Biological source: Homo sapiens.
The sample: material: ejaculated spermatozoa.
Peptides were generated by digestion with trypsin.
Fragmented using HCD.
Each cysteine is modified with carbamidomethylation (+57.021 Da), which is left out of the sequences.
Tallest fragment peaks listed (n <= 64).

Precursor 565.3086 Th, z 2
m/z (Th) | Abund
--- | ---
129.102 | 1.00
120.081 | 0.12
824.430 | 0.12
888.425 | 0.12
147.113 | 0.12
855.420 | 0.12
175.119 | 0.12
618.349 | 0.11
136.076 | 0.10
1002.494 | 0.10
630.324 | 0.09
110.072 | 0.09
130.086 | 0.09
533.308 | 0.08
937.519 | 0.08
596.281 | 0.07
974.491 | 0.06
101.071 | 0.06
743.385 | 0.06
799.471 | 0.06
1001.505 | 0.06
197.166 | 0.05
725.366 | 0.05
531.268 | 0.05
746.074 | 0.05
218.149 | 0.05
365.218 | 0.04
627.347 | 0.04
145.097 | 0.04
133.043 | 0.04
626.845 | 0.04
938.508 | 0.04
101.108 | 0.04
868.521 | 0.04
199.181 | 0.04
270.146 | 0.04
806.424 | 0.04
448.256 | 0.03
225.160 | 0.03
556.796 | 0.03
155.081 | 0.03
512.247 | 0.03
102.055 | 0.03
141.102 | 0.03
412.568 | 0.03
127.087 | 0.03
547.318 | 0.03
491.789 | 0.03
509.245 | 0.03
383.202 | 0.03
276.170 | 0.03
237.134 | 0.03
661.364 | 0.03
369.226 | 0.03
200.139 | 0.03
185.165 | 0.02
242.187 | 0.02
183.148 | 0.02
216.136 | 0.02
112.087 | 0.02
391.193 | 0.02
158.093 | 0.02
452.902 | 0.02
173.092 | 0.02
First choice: KLYNVM(ox)FAK
Reliability: firm
Modifications: oxidation on M6
Chemical formula: C53H84N12O13S
Precursor mass error: +2.2 ppm
Matched intensity: 53%
Bond coverage: 7 of 8
Source protein: A-kinase anchor protein 3 (AKAP3, O75969)
Protein positions: 380-388
Measured neutral mass: 1128.603 Da
Fragment assignments: a1 at 101.108 | imm(F) at 120.081 | y1-18 at 129.102 | y1-17 at 130.086 | imm(Y) at 136.076 | y1 at 147.113 | y2-18 at 200.139 | y2 at 218.149 | b2-17 at 225.160 | b2 at 242.187 | y3 at 365.218 | b6^2+ at 383.202 | y4-64 at 448.256 | y4 at 512.247 | parent-64^2+ at 533.308 | parent-17^2+ at 556.796 | y6-64 at 661.364 | y6 at 725.366 | y7-64 at 824.430 | y7 at 888.425 | y8 at 1001.505